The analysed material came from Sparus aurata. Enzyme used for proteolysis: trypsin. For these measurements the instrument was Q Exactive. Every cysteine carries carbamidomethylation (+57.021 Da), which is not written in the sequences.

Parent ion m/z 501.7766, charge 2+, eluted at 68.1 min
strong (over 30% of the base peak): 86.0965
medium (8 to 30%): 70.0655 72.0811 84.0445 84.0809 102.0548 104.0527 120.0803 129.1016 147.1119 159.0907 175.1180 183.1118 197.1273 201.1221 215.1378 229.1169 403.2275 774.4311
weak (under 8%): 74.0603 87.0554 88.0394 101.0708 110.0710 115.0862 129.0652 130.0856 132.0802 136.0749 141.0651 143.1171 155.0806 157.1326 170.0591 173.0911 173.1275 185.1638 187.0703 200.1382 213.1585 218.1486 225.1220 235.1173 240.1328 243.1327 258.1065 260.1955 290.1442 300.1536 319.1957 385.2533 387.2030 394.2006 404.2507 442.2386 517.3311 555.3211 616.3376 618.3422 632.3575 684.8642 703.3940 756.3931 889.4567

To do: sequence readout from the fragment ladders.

The precursor ion (m/z 501.7766, charge 2+) has a neutral mass of 1001.539 Da.

Reading the y ions from the C-terminus, with water plus a proton (19.018) as the start:
y1 147.1119: +128.0941 = K
y2 260.1955: +113.0836 = L/I
y4 404.2507: +144.0552 = tentatively G + S, order unknown
y5 517.3311: +113.0804 = L/I
y6 632.3575: +115.0264 = D
y7 703.3940: +71.0365 = A
y8 774.4311: +71.0371 = A
y9 889.4567: +115.0256 = D
Between the last y ion and the whole peptide (MH+): 113.09 = L/I

For the b series, read from the N-terminus and start from a proton (1.007):
b2 229.1169: +228.1096 = tentatively D + L/I, or E + V, or M + P, order unknown
b3 300.1536: +71.0367 = A

Result: LDAADL<gap 144.0552>LK, incomplete where a mass is shown. Leu and Ile weigh the same, so both are written L.

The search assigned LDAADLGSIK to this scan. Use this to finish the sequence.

144.0552 Da is GS, whose residues add up to 144.053.
Whole peptide: calculated 1001.539 Da, measured 1001.539.

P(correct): 99%
Assigned peaks: 86.0965 (immonium L/I), 229.1169 (b2), 129.1016 (y1-H2O), 147.1119 (y1), 84.0809 (immonium K-NH3), 201.1221 (a2), 774.4311 (y8), 130.0856 (y1-NH3), 889.4567 (y9), 632.3575 (y6), 517.3311 (y5), 300.1536 (b3), 703.3940 (y7), 88.0394 (immonium D), 404.2507 (y4), 260.1955 (y2), 258.1065 (int DAA)